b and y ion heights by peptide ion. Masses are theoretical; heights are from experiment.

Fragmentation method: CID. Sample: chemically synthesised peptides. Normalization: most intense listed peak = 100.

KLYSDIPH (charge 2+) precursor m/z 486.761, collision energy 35
156.077 34% y1
242.186 13% b2
253.130 84% y2
366.214 38% y3
405.250 10% b3
409.226 3% b7 2+
422.714 3% y7 2+
481.241 1% y4
568.273 27% y5
607.309 48% b5
720.393 68% b6
731.336 100% y6
817.445 29% b7
844.420 69% y7

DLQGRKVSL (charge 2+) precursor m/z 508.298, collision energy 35
219.134 11% y2
229.118 9% b2
285.653 2% b5 2+
318.202 2% y3
349.701 1% b6 2+
357.177 3% b3
394.243 27% y7 2+
399.235 52% b7 2+
442.751 23% b8 2+
446.297 3% y4
450.785 100% y8 2+
570.299 5% b5
602.398 2% y5
659.420 36% y6
698.394 17% b6
787.478 16% y7
797.463 16% b7

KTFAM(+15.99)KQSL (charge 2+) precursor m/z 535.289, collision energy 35
219.134 22% y2
230.150 17% b2
347.193 17% y3
362.197 17% b6 2+
377.218 11% b3
420.718 6% y7 2+
426.226 44% b7 2+
448.255 28% b4
469.742 61% b8 2+
471.242 11% y8 2+
475.287 39% y4
595.291 28% b5
622.323 28% y5
693.360 33% y6
723.386 89% b6
840.428 72% y7
851.444 22% b7
941.476 100% y8

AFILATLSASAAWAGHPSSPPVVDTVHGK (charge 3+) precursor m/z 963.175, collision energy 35
332.197 4% b3
445.281 3% b4
516.318 5% b5
524.793 5% y10 2+
541.309 3% y5
617.366 5% b6
656.336 3% y6
660.351 6% y13 2+
728.881 3% y14 2+
730.450 5% b7
755.405 2% y7
757.392 11% y15 2+
792.910 18% y16 2+
817.482 5% b8
854.473 2% y8
885.950 11% y17 2+
888.519 2% b9
921.468 23% y18 2+
951.526 6% y9
1000.503 51% y20 2+
1036.021 53% y21 2+
1046.588 1% b11
1048.579 5% y10
1079.537 100% y22 2+
1117.625 3% b12
1136.079 35% y23 2+
1186.603 55% y24 2+
1222.643 40% y12
1224.632 1% b25 2+
1278.664 23% y26 2+
1303.704 2% b13
1319.695 7% y13
1335.206 4% y27 2+
1374.742 1% b14
1568.822 2% b16

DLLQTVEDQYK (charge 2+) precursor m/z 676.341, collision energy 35
229.118 20% b2
310.176 11% y2
342.202 29% b3
438.235 9% y3
441.714 1% y7 2+
470.261 14% b4
505.743 8% y8 2+
553.262 78% y4
562.285 34% y9 2+
571.309 22% b5
618.827 1% y10 2+
682.304 39% y5
781.373 55% y6
799.420 16% b7
882.420 100% y7
914.447 5% b8
1010.479 54% y8
1042.505 8% b9
1123.563 11% y9
1205.568 11% b10

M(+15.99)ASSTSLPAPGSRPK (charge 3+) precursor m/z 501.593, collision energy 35
219.080 19% b2
306.112 4% b3
321.190 83% y6 2+
356.709 3% y7 2+
400.267 1% y3
405.235 61% y8 2+
461.777 10% y9 2+
487.299 4% y4
505.293 1% y10 2+
544.320 9% y5
555.817 10% y11 2+
581.224 4% b6
599.333 52% y12 2+
630.306 7% b13 2+
641.373 78% y6
642.849 100% y13 2+
678.832 25% b14 2+
694.308 13% b7
712.410 7% y7
809.463 17% y8
862.398 6% b9

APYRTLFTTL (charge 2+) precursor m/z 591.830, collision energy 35
233.150 33% y2
332.160 8% b3
334.197 16% y3
425.235 7% b7 2+
426.253 7% y7 2+
475.758 11% b8 2+
481.266 33% y4
488.262 16% b4
507.785 6% y8 2+
526.282 100% b9 2+
556.311 25% y9 2+
695.397 13% y6
702.393 65% b6
849.462 94% b7
851.499 9% y7
950.509 73% b8
1014.562 8% y8
1051.557 18% b9

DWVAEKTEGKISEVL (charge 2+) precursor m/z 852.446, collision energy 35
302.114 47% b2
373.226 5% y7 2+
401.182 33% b3
415.706 3% b7 2+
447.245 4% y4
472.219 16% b4
480.227 2% b8 2+
488.271 3% y9 2+
552.319 3% y10 2+
560.329 6% y5
572.785 5% b10 2+
601.262 27% b5
616.840 3% y11 2+
629.327 19% b11 2+
652.359 16% y12 2+
672.843 9% b12 2+
688.424 8% y6
701.893 12% y13 2+
729.357 19% b6
737.365 31% b13 2+
745.445 41% y7
786.899 100% b14 2+
794.933 73% y14 2+
830.404 32% b7
874.488 12% y8
959.447 37% b8
975.536 36% y9
1016.468 9% b9
1103.631 30% y10
1144.563 29% b10
1232.673 14% y11
1257.647 34% b11
1303.710 30% y12
1344.679 7% b12
1402.779 4% y13
1473.722 3% b13